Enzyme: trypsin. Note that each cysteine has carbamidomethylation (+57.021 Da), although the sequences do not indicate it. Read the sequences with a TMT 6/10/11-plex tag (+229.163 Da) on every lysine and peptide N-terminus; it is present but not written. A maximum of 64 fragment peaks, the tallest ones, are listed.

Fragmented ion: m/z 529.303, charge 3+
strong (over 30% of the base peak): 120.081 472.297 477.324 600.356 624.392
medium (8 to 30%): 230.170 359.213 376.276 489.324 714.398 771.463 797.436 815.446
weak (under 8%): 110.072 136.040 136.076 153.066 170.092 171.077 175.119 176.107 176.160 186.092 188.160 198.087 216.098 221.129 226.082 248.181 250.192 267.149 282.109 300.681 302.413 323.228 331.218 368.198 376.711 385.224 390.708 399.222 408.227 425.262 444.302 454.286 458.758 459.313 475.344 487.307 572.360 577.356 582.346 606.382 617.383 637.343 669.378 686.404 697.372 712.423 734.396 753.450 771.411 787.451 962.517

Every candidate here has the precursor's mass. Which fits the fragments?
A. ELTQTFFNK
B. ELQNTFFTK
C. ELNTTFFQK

It's B: ELQNTFFTK. In terms of matched b and y ions, the counts are 3 for A, 10 for B and 3 for C.

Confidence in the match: 99%
Annotated peaks: 120.081 [imm. F]; 477.324 [y2]; 624.392 [y3]; 600.356 [b3]; 472.297 [b2]; 376.276 [y1]; 714.398 [b4]; 359.213 [b1]; 230.170 [tag ion]; 797.436 [b5-H2O]; 815.446 [b5]; 771.463 [y4]; 787.451 [a5]; 572.360 [a3]; 444.302 [a2]; 198.087 [int. NT-H2O]; 331.218 [a1]; 686.404 [a4]; 606.382 [y3-H2O]; 454.286 [b2-H2O]; 216.098 [int. NT]; 459.313 [y2-H2O]; 753.450 [y4-H2O]; 962.517 [b6]; 582.346 [b3-H2O]; 697.372 [b4-NH3]